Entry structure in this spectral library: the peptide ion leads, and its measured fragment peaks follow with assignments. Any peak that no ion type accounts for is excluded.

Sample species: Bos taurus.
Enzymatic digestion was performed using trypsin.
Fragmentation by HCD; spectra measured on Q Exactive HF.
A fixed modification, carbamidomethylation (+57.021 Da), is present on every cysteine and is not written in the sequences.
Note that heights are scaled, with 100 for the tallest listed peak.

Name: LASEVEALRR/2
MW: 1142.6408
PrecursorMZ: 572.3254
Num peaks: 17
157.13 48 a2
175.12 100 y1
185.13 52 b2
217.08 21 internal SE
372.23 37 y6²⁺
480.27 47 y8²⁺
515.34 18 y4
515.79 49 y9²⁺
563.32 40 prec-H2O²⁺
627.36 29 y5-NH3
644.38 22 y5
726.43 26 y6-NH3
743.45 17 y6
942.50 48 y8-NH3
959.52 24 y8
969.53 28 b9
1013.53 24 y9-NH3
Confidence: confident, 99%

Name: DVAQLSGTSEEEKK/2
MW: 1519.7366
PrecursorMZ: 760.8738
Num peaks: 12
129.10 15 y1-H2O
147.11 17 y1
187.11 70 a2
215.10 69 b2
275.21 15 y2
286.14 33 b3
414.19 28 b4
527.28 18 b5
907.44 41 y8
976.45 15 y9-H2O
994.46 100 y9
1107.55 81 y10
Confidence: confident, 99%

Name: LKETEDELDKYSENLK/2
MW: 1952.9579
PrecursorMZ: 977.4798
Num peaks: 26
129.10 100 y1-H2O
242.19 61 b2
260.20 27 y2
371.23 40 b3
374.24 38 y3
590.31 47 y5
601.32 23 b5
716.35 34 b6
753.38 41 y6
792.38 32 y13²⁺
845.39 24 b7
847.89 39 b14²⁺
856.89 92 y14²⁺
881.47 62 y7
920.95 62 y15²⁺
958.49 33 b8
968.48 68 prec-H2O²⁺
996.50 55 y8
1073.50 47 b9
1109.58 27 y9
1238.63 24 y10
1353.64 64 y11
1482.71 27 y12
1583.74 72 y13
1694.80 31 b14
1712.78 54 y14
Confidence: confident, 99%

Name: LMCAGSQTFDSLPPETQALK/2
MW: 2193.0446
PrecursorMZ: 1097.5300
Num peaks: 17
129.10 6 y1-H2O
130.08 7 y1-NH3
147.11 9 y1
245.13 7 b2
405.16 6 b3
624.29 7 internal PPETQA
786.42 11 y7
865.47 9 y8-H2O
883.49 100 y8
996.57 8 y9
1083.59 7 y10
1088.99 15 prec-NH3²⁺
1198.64 10 y11
1293.57 6 b12-H2O
1446.73 8 y13
1574.81 7 y14
1718.82 8 y16
Confidence: confident, 99%

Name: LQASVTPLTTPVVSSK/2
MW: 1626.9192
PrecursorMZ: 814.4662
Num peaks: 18
147.11 8 y1
197.13 8 internal PV
200.10 9 internal QA
201.12 7 internal VT
225.13 13 b2-NH3
242.15 61 b2
313.19 22 b3
321.17 7 y3
382.21 15 b4-H2O
420.25 8 y4
616.36 47 y6
717.41 11 y7
818.47 14 y8
1028.60 100 y10
1129.64 50 y11
1228.71 11 y12
1315.75 16 y13
1386.78 22 y14
Confidence: confident, 99%